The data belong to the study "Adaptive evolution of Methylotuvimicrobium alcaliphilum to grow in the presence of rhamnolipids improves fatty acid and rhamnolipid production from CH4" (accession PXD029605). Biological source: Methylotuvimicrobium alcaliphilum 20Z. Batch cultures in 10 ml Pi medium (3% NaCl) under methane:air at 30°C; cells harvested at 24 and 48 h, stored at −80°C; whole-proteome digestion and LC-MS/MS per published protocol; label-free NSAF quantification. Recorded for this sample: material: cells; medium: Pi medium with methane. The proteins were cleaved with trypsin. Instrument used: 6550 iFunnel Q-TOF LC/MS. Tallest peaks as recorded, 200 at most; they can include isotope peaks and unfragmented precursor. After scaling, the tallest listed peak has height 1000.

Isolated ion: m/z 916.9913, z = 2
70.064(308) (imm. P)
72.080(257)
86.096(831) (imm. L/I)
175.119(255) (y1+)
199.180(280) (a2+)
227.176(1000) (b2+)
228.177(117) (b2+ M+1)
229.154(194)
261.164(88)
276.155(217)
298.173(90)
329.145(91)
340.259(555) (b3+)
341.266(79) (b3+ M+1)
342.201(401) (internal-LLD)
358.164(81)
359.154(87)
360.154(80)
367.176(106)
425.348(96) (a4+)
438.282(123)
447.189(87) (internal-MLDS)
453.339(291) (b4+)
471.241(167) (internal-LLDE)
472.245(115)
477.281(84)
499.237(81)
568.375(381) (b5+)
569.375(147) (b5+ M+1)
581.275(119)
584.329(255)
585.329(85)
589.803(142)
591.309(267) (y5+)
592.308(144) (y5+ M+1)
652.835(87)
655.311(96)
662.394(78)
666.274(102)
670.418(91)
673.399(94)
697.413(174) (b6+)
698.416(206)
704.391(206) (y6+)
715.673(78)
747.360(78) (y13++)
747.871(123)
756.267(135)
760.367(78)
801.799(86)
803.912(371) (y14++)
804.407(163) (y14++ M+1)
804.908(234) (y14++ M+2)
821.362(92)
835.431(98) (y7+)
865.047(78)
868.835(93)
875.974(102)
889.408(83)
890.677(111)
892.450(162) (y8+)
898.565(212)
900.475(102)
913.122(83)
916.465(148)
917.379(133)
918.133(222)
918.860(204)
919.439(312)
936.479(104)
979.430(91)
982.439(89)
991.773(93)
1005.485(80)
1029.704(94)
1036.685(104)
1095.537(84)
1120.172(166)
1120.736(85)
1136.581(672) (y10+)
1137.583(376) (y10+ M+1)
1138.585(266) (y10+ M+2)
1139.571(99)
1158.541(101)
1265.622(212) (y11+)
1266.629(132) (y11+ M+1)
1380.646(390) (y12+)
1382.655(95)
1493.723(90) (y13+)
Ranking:
  LLLLDEPFGMLDSLTR	0.99
Calculated monoisotopic mass: 1831.9754 Da
Cleavages seen: 10 of 15
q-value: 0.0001
Protein match: Nitrate ABC transporter, ATPase subunits C and D (MEALZ_2284, G4SU59)
Neutral mass: 1831.968 Da